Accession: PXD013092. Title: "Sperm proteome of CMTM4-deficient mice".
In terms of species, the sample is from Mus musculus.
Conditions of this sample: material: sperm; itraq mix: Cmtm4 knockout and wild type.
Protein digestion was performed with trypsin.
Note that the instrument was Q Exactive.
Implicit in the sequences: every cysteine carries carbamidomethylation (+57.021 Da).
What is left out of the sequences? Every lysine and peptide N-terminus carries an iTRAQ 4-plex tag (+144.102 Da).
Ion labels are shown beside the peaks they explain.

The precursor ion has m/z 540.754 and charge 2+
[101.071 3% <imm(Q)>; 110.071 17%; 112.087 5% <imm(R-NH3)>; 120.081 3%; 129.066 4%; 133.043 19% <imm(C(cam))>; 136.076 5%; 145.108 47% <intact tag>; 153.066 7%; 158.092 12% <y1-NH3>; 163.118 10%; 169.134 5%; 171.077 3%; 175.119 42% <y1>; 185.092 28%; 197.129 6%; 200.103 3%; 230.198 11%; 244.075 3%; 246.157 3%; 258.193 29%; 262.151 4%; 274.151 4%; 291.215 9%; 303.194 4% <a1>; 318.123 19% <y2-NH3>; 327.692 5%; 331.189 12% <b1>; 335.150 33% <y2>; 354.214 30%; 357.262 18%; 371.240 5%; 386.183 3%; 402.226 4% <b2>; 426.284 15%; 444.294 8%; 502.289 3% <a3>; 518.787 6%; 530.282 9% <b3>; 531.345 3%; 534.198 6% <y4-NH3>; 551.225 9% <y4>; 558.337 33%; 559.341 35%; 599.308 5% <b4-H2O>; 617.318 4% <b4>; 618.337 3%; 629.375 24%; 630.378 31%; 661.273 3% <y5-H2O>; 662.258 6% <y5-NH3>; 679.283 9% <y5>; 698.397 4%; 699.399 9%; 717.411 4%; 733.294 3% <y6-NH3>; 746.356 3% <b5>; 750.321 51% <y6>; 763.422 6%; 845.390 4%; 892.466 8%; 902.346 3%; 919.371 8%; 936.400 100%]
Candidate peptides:
1. WAQSECR (high)
Modifications: only the fixed ones; Bonds covered: 6 of 6; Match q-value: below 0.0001; Taxon: Mus musculus; Residues the ladder does not order: none